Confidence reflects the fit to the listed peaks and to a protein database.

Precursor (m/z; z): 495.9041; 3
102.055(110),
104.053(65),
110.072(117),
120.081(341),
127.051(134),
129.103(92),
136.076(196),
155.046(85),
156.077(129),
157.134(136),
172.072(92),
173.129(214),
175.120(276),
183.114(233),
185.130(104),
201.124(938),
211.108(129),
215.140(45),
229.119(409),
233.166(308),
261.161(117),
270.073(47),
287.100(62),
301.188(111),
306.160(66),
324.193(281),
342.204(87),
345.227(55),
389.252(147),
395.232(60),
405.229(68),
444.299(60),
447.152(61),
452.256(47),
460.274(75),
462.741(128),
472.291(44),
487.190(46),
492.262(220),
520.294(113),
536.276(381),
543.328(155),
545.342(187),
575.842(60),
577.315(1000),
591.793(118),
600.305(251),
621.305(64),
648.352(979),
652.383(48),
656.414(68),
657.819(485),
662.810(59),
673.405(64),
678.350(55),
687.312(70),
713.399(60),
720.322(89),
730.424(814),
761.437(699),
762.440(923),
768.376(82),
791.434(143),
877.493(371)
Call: GNDQFRFESVMR (0.99)
Monoisotopic mass: 1484.6830 Da
Intensity explained: 22%
Bonds covered: 10 of 11
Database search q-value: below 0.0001
Taxon: Methanococcus maripaludis
Order not shown by the fragments: G1-N2
Explained peaks: [(657.819, "y10^2"), (536.276, "y8^2"), (120.081, "imm(F)"), (175.120, "y1"), (600.305, "y9^2"), (492.262, "y4"), (462.741, "y7^2"), (591.793, "y9-NH3^2"), (102.055, "imm(E)"), (172.072, "b2"), (155.046, "b2-NH3"), (768.376, "y6"), (405.229, "y3"), (306.160, "y2"), (104.053, "imm(M)"), (621.305, "y5"), (287.100, "b3"), (270.073, "b3-NH3")]
Likely interfering peptide: EVLAGMTLR (2+), giving b2 229.119, b3 342.204, y3 389.252, y4 520.294, y5 577.315, y6 648.352, y7 761.437

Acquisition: Species listed for the study: Nitratidesulfovibrio vulgaris str. Hildenborough and Methanococcus maripaludis S2. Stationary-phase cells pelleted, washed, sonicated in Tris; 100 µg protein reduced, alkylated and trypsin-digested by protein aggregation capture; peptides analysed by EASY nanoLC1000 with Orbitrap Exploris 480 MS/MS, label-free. Sample details: material: whole cells; medium: CCMA medium, anaerobic, 37 °C; time: stationary phase. Enzymatic digestion was performed using trypsin. Fragmentation was carried out by HCD, with Orbitrap Exploris 480 as the instrument.